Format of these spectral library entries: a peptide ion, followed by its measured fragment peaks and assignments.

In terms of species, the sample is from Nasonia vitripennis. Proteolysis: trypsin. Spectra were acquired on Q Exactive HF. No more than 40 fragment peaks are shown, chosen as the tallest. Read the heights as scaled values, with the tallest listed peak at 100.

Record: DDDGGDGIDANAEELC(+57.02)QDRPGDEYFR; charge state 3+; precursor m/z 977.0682
204.086	9	?
231.061	13	b(2)
233.132	16	?
261.128	14	?
345.104	12	int(DDGG)
517.307	9	?
575.154	9	b(6)
614.166	11	b(7)-H2O
614.291	19	y(4)
632.177	8	b(7)
646.354	11	?
717.385	29	?
768.325	11	y(6)-H2O
778.349	9	y(12)++
830.474	12	?
842.865	9	y(13)++
843.373	10	y(13)++ 13C
907.395	12	y(14)++
931.524	31	?
942.914	15	y(15)++
999.935	27	y(16)++
1035.449	38	y(17)++
1039.485	9	y(8)
1044.617	15	?
1046.997	10	?
1084.452	10	y(18)-NH3++
1092.967	100	y(18)++
1149.514	18	y(19)++
1166.525	10	?
1178.030	35	y(20)++
1202.680	16	?
1235.538	12	y(21)++
1264.052	11	y(22)++
1289.707	19	?
1290.683	9	?
1293.050	13	?
1376.726	16	?
1491.760	9	?
1578.808	11	?
1693.812	15	?
Est. probability: 99%

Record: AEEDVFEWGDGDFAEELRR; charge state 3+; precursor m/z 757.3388
159.091	6	Imm-W
173.092	36	a(2)
175.119	9	y(1)
201.087	45	b(2)
241.081	5	int(EE-H2O)
245.076	7	int(ED)
259.092	3	int(EE)
277.118	6	int(FE)
326.132	3	int(EDV-H2O)
330.129	7	b(3)
344.144	6	int(EDV)
356.107	6	int(EED-H2O)
374.120	4	int(EED)
444.305	4	y(3)
445.154	19	b(4)
460.749	18	y(7)++
491.211	3	int(EDVF)
499.204	3	?
516.228	8	a(5)
531.177	4	?
544.223	7	b(5)
546.774	51	y(9)++
573.347	5	y(4)
604.286	6	y(10)++
632.797	25	y(11)++
725.838	45	y(12)++
781.354	10	y(13)-H2O++
790.359	35	y(13)++
846.383	3	?
863.893	100	y(14)++
913.427	25	y(15)++
920.494	14	y(7)
958.479	4	?
962.425	3	y(16)-NH3++
970.943	23	y(16)++
971.440	30	y(16)++ 13C
1026.459	10	y(17)-H2O++
1035.464	33	y(17)++
1092.545	5	y(9)
1247.564	4	y(11)-NH3
Est. probability: 99%

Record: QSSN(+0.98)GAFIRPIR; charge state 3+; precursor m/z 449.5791
101.071	17	a(1)
102.056	14	?
110.071	28	?
116.071	14	?
120.081	100	Imm-F
126.055	10	?
129.102	91	?
130.086	18	?
136.075	54	?
147.113	31	?
169.133	9	?
170.092	9	?
171.077	13	?
173.128	10	?
175.119	38	y(1)
186.124	30	?
191.118	15	?
198.087	9	b(2)-H2O
201.123	21	?
232.140	9	?
235.145	13	?
244.165	9	?
321.173	14	?
345.222	18	?
363.023	11	?
436.774	9	y(7)++
443.572	47	p-H2O+++
465.287	58	y(8)++
487.297	12	?
522.801	46	y(9)++
557.309	13	y(10)-H2O++
566.316	40	y(10)++
609.833	16	y(11)++
622.362	10	?
636.338	14	?
641.339	30	?
654.428	13	?
679.308	13	?
687.414	35	?
799.396	13	?
Est. probability: 99%